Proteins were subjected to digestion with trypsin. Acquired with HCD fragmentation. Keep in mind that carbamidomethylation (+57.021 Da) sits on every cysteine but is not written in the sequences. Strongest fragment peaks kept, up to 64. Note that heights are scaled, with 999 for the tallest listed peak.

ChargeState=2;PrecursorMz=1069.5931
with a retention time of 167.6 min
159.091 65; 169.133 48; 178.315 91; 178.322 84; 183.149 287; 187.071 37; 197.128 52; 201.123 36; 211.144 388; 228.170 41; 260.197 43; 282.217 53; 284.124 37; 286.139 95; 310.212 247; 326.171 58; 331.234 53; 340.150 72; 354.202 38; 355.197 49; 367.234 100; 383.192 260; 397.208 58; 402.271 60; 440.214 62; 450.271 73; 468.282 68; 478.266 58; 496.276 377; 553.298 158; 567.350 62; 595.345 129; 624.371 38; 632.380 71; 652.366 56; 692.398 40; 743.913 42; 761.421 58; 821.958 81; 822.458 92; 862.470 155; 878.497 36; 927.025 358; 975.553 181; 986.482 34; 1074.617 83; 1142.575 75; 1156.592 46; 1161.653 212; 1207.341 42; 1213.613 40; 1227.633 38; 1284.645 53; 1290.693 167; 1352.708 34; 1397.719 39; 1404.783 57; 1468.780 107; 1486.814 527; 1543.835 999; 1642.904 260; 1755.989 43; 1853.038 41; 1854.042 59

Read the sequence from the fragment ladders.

For the precursor at m/z 1069.5931 in charge state 2+, the neutral mass is 2137.172 Da.

y fragments, read from the C-terminus, starting with one water and one proton (19.018):
y2 260.197: +241.179 = a mass that would fit K + L/I
y3 331.234: +71.037 = A
y4 402.271: +71.037 = A
y6 632.380: +230.109 = a mass that would fit E + T, or M + V
y7 761.421: +129.041 = E
y8 862.470: +101.049 = T
y9 975.553: +113.083 = L/I
y10 1074.617: +99.064 = V
y11 1161.653: +87.036 = S
y12 1290.693: +129.040 = E
y14 1486.814: +196.121 = a mass that would fit P + V
y15 1543.835: +57.021 = G
y16 1642.904: +99.069 = V
y17 1755.989: +113.085 = L/I
y18 1853.038: +97.049 = P
Delta mass, final y ion to intact peptide (MH+): 285.14 = a mass that would fit E + R, or V + W

For the b series, read from the N-terminus and start from a proton (1.007):
b 187.071: +186.064 = a mass that would fit W, or A + D, or E + G
b 286.139: +99.068 = V
b 383.192: +97.053 = P
b 496.276: +113.084 = L/I
b 595.345: +99.069 = V
b 652.366: +57.021 = G

Combined: (186.064 Da)VPLVG(196.121 Da)ESVLTE(230.109 Da)AA(241.179 Da). These steps give only the mass of each gap. I and L are not distinguished.

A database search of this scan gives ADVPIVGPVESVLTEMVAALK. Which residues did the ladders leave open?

186.064: AD, 186.064 by calculation
196.121: PV, 196.121 by calculation
230.109: MV, 230.109 by calculation
241.179: LK, 241.179 by calculation
Peptide mass: 2137.170 Da (calculated).

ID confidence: 0.99
Fragment matches: y2 at 260.197, y3 at 331.234, y4 at 402.271, y6 at 632.380, y7 at 761.421, y8 at 862.470, y9 at 975.553, y10 at 1074.617, y11 at 1161.653, y12 at 1290.693, y14 at 1486.814, y14^2 at 743.913, y15 at 1543.835, y16 at 1642.904, y16^2 at 821.958, y17 at 1755.989, y17^2 at 878.497, y18 at 1853.038, y18^2 at 927.025, b2 at 187.071, b3 at 286.139, b4 at 383.192, b5 at 496.276, b6 at 595.345, b7 at 652.366, b5-H2O at 478.266, a4 at 355.197, a5 at 468.282, a6 at 567.350, a7 at 624.371, internal-VP-CO at 169.133, internal-PI-CO at 183.149, internal-VP at 197.128, internal-PI at 211.144, internal-VPI at 310.212, internal-PVE at 326.171, internal-PIVG at 367.234, y16^2+i at 822.458, y18+i at 1854.042